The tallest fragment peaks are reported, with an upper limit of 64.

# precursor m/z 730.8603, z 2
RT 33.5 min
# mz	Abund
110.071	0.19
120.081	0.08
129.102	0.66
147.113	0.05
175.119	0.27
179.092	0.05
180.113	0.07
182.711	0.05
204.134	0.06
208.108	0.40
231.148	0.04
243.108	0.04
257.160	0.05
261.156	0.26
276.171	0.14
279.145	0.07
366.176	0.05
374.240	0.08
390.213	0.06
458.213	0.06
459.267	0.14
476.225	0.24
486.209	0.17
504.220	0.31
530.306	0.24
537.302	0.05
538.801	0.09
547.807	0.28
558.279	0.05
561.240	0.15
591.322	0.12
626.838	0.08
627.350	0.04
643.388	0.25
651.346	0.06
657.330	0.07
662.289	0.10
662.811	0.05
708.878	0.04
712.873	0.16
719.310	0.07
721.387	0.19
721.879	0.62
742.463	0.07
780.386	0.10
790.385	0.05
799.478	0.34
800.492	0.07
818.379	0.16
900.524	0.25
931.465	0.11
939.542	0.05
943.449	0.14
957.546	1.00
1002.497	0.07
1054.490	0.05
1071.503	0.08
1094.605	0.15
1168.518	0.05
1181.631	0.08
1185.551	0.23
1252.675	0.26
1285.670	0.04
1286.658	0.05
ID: FKNQYENYIGGK, 0.99
Elemental formula: C67H97N17O20; Monoisotopic mass: 1459.7096 Da; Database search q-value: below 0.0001; From protein: Aldehyde dehydrogenase (SAMN05192540_2113, A0A1H4P0S4)
Explained peaks: y1-H2O 129.102, y3 261.156, y10 1185.551, b2 276.171, y8 943.449, y7 780.386, y4 374.240, immonium F 120.081, y9 1071.503, y11^2 657.330, y2 204.134, b3 390.213, y6 651.346, y1 147.113, y9-NH3 1054.490, y10-NH3 1168.518, y5 537.302

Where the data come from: The sample under study is from Maribacter sp. MAR_2009_72. Conditions of this sample: strain: MAR_2009_72 (DSM 29384); material: cells; medium: HaHa_100V with 0.3 g/L casamino acids; treatment: galactose; dose: 2 g/L; time: harvest at OD600 0.25. Enzymatic digestion was performed using trypsin. Note that the data were acquired on Q Exactive HF with HCD fragmentation.